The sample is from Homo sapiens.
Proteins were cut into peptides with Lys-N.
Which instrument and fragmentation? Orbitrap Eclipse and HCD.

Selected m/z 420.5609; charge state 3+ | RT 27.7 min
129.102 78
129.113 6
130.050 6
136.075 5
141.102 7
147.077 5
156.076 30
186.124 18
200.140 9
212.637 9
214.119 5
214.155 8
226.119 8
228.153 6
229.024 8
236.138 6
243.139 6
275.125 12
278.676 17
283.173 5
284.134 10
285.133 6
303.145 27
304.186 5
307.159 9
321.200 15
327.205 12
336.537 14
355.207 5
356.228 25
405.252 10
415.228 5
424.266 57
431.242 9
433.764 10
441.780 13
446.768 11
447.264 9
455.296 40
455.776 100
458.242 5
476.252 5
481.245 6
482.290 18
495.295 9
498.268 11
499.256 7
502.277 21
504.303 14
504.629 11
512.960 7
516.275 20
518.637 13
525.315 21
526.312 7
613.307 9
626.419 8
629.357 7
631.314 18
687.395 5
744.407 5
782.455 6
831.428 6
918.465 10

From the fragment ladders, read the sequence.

Precursor m/z = 420.5609, charge = 3+, neutral mass = 1258.661 Da.

y ladder (C-terminus first), start = water + proton (19.018):
y1 156.076: +137.058 = H
y2 303.145: +147.069 = F
y3 431.242: +128.097 = K
y4 502.277: +71.035 = A
y5 631.314: +129.037 = E
y6 744.407: +113.093 = L/I
y7 831.428: +87.021 = S
y8 918.465: +87.037 = S
From the final y ion to the whole peptide (MH+): 341.20 = a stretch that the mass alone does not identify

Stepping through the b ions from the N-terminus, beginning from a proton (1.007):
b? 516.275: +515.268 = a stretch that the mass alone does not identify
b? 629.357: +113.082 = L/I

Sequence with mass gaps: <gap 341.20>SSLEAKFH. Each L may be isoleucine.

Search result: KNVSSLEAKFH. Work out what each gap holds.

341.20 Da is KNV, whose residues add up to 341.206.
Its calculated mass is 1258.667 Da, and the precursor gives 1258.661.

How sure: 99%
Annotated peaks: 156.076 = y1; 226.119 = b2-NH3; 285.133 = y2-H2O; 303.145 = y2; 307.159 = y5-H2O^2; 415.228 = b8^2; 431.242 = y3; 476.252 = internal EAKF; 498.268 = b5-H2O; 499.256 = b5-NH3; 502.277 = y4; 516.275 = b5; 613.307 = y5-H2O; 629.357 = b6; 631.314 = y5; 744.407 = y6; 831.428 = y7; 918.465 = y8